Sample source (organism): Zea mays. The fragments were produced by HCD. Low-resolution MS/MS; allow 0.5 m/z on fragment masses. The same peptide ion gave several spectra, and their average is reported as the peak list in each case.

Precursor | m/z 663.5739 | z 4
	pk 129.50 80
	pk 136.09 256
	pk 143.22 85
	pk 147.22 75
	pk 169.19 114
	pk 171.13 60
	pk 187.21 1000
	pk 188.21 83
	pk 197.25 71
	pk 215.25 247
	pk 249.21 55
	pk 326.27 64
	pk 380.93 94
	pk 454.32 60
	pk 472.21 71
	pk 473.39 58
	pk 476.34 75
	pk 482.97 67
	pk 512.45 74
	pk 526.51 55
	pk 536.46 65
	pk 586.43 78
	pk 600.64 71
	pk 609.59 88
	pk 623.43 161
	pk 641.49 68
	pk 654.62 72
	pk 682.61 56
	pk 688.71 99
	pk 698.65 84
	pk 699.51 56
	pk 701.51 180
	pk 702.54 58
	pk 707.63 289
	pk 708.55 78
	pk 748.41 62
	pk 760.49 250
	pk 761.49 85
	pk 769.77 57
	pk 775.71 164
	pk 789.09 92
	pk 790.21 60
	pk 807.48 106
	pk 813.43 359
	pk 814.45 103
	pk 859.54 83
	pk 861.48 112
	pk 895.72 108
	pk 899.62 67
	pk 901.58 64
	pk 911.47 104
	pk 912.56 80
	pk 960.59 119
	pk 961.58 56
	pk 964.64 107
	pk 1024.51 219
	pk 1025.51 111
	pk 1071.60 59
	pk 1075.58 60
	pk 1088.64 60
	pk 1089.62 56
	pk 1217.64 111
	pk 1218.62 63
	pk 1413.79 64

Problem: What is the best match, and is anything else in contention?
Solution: TLLSSSHEGYYPVEQTVHFNNTK (confident)

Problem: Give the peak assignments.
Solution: a2 = 187.21, y21³⁺ = 813.43, y12²⁺ = 707.63, imm Y = 136.09, y6 = 760.49, b2 = 215.25, y20³⁺ = 775.71, y5 = 623.43, y8 = 960.59, y14-H2O²⁺ = 861.48, y10 = 1217.64, y21-H2O³⁺ or y21-NH3³⁺ = 807.48, y17³⁺ = 688.71, y6²⁺ = 380.93, y13²⁺ = 789.09, y10²⁺ = 609.59, y6+i = 761.49, y12-H2O²⁺ = 698.65, y7 = 859.54, b9 = 912.56, y1 = 147.22, y4 = 476.34, b2-H2O = 197.25, y12 = 1413.79, y10+i = 1218.62, y9-NH3 = 1071.60, y8+i = 961.58

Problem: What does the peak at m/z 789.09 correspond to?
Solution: The peak at m/z 789.09 is the ion y13²⁺, which here means the last 13 residues (YPVEQTVHFNNTK), charge 2+.

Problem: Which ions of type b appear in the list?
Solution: b2 and b9.

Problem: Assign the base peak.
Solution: It is a2 at m/z 187.21: the first 2 residues (TL), charge 1+, minus CO.